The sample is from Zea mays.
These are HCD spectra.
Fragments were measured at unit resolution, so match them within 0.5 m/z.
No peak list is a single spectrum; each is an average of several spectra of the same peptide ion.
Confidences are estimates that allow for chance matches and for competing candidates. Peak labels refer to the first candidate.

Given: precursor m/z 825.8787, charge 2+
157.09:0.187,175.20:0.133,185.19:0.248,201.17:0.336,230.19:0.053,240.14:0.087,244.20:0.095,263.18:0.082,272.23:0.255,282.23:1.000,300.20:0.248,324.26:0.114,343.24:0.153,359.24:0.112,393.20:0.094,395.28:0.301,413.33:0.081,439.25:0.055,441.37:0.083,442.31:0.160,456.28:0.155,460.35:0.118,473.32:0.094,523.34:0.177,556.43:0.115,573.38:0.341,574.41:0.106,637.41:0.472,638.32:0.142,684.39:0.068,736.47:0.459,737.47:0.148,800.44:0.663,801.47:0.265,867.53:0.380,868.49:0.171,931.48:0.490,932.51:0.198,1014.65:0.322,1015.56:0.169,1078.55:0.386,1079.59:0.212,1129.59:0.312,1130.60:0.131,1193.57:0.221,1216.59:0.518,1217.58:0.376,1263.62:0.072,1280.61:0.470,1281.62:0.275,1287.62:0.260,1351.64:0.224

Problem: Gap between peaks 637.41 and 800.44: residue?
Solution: Gap of 163.03 observed, consistent with residue mass 163.06 for tyrosine (Y).

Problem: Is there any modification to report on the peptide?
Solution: Yes, the peptide is modified: oxidation on M12.

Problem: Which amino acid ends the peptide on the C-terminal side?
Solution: That is lysine (K).

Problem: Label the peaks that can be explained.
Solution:
* 395.28 = y3 +M(ox)TK
* 523.34 = y4 +Q
* 637.41 = y5 +N
* 800.44 = y6 +Y
* 931.48 = y7 +M
* 1078.55 = y8 +F
* 1193.57 = y9 +D
* 1280.61 = y10 +S
* 1351.64 = y11 +A
* 300.20 = b3 +VSL
* 573.38 = b6 +ASD
* 1014.65 = b9 +FMY
* 230.19 = y2-H2O
* 1263.62 = y10-NH3
* 282.23 = b3-H2O
* 272.23 = a3
* 343.24 = a4
* 574.41 = b6 iso1
* 638.32 = y5 iso1
* 801.47 = y6 iso1
* 932.51 = y7 iso1
* 1015.56 = b9 iso1
* 1079.59 = y8 iso1
* 1281.62 = y10 iso1

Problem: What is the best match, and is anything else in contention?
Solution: VSLASDFMYNQM(ox)TK
Match probability: 0.99

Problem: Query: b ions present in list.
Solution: b3, b6 and b9.

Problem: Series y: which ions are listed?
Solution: y3, y4, y5, y6, y7, y8, y9, y10 and y11.